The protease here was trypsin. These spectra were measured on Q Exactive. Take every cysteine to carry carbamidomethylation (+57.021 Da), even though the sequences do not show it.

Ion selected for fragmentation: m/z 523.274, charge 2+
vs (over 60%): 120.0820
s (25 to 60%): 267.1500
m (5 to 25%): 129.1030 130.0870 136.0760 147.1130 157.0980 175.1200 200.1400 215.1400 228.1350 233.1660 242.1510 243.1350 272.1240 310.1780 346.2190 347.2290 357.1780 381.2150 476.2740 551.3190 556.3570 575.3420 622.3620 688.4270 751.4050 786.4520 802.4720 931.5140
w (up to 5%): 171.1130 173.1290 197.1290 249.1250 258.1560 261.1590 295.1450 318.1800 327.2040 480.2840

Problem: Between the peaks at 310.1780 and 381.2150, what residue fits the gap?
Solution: The separation is 71.0370, consistent with alanine (A) at residue mass 71.0371.

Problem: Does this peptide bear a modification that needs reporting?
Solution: No, none.

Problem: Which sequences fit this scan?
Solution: FFEAAVAYK (prob. 0.99)

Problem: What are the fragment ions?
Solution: 120.0820 [F immonium], 267.1500 [a2+], 147.1130 [y1+], 751.4050 [y7+], 129.1030 [y1-H2O+], 136.0760 [Y immonium], 310.1780 [y2+], 381.2150 [y3+], 622.3620 [y6+], 130.0870 [y1-NH3+], 272.1240 [int EAA], 242.1510 [int AAV], 551.3190 [y5+], 480.2840 [y4+], 295.1450 [b2+], 171.1130 [int AV]

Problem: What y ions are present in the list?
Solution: y1, y2, y3, y4, y5, y6 and y7.

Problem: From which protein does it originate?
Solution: Xylose isomerase (XYLA, Q9FKK7), residues 253 to 261; the same sequence is also encoded elsewhere (other genes: 5).

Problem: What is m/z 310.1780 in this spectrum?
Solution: The peak at m/z 310.1780 belongs to y2+, i.e. the last 2 residues (YK), charge 1+.

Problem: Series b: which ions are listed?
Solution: b2.